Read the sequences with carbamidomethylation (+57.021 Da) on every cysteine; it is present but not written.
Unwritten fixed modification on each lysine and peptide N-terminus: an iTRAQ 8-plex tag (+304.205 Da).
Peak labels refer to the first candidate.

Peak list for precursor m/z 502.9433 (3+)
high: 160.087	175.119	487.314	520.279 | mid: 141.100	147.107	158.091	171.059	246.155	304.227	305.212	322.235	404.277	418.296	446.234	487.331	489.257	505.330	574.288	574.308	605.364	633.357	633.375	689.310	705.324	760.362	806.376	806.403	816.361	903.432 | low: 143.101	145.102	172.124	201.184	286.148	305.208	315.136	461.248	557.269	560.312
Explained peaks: 175.119 y1 +R, 489.257 y3 +WQ, 705.324 y5 +SE, 806.376 y6 +T, 903.432 y7 +P, 418.296 b1 +L, 505.330 b2 +S, 158.091 y1-NH3, 286.148 y2-NH3, 487.314 b2-H2O, 305.212 whole tag
Peptide candidates: {"LSVPTSEWQR": 0.99}
PTMs: only the fixed ones | Calculated monoisotopic mass: 1505.8145 Da | Error: -4.3 ppm | Matched intensity: 30% | Bonds covered: 7 of 9 | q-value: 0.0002 | Measured neutral mass: 1505.808 Da

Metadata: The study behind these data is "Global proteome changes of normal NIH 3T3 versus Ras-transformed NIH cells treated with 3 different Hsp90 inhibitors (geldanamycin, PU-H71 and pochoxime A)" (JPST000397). The sample was taken from Mus musculus. Recorded for this sample: material: cultured fibroblast cells; time: 24 h treatment; medium: DMEM with 10% fetal bovine serum; mixed in run: normal NIH-3T3 and Ras-transformed NIH-3T3 cells treated with vehicle (DMSO), geldanamycin, PU-H71 or pochoxime A. The proteins had been digested by trypsin. Mass spectrometer used: TripleTOF 5600.